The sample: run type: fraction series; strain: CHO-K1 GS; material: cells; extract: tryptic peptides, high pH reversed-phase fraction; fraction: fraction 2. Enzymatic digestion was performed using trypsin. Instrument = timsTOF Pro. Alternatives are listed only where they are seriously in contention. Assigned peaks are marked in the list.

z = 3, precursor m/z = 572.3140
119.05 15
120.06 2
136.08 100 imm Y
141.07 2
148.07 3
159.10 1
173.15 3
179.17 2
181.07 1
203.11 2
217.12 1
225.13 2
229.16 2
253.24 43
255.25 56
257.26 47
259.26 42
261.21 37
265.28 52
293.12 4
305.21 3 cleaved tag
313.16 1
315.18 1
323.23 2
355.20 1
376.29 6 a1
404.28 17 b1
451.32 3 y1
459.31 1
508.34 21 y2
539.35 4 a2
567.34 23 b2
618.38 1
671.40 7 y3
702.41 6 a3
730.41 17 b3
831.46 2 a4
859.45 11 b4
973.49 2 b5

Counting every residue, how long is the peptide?
It contains 9 residues.

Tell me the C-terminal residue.
K = lysine.

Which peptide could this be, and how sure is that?
(+304.21)-VYYENAYGK(+304.21), 99%

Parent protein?
Thioredoxin reductase 1, cytoplasmic (A0A8C2M8P0), residues 263 to 271 (not unique: other genes encoding it, 3).

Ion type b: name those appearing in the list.
b1, b2, b3, b4 and b5.

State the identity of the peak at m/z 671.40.
m/z 671.40 = y3; the last 3 residues (YGK), charge 1+.

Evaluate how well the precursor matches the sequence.
Compared with the calculated m/z (572.3147), the error amounts to -1.3 ppm.